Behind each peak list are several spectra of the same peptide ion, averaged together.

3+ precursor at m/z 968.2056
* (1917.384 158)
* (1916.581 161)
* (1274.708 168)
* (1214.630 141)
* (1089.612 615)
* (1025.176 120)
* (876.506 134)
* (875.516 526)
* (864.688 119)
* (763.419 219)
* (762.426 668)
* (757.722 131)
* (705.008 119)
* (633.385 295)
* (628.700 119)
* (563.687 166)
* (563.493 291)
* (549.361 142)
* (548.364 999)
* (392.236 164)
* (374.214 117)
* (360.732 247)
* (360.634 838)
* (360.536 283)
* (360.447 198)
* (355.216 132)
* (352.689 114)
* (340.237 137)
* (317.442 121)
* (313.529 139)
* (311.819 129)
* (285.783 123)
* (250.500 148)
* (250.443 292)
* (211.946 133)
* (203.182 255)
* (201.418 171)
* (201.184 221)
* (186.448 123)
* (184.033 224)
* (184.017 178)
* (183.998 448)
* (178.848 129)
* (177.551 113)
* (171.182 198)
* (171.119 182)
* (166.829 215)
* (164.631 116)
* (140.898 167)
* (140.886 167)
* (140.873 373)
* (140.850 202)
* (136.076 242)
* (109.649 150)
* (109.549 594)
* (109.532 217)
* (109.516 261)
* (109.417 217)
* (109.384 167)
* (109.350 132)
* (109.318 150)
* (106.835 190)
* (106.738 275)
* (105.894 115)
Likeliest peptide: (+304.21)-SLQELVDLAQNYYTEVAIPK(+304.21)
Assignment confidence: 90%
PTMs: an iTRAQ 8-plex tag on the N-terminus and an iTRAQ 8-plex tag on K20
Molecular formula: C118[13C]14H212N30[15N]2O40
Explained intensity: 27%
Bonds covered: 6 of 19
From protein: Protein REDUCED CHLOROPLAST COVERAGE 1 (REC1, F4HS99)
Order not fixed by the main ion series: L2-Q3, V6-D7, L8-I18, P19-K20
Ions assigned:
* 548.364 = y2
* 762.426 = b4
* 1089.612 = b7
* 875.516 = b5
* 633.385 = b3
* 136.076 = immonium Y
* 763.419 = b4 isotope
* 392.236 = b1
* 549.361 = y2 isotope
* 876.506 = b5 isotope

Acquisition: This sample is of Arabidopsis thaliana origin. The peptide ions were fragmented by HCD.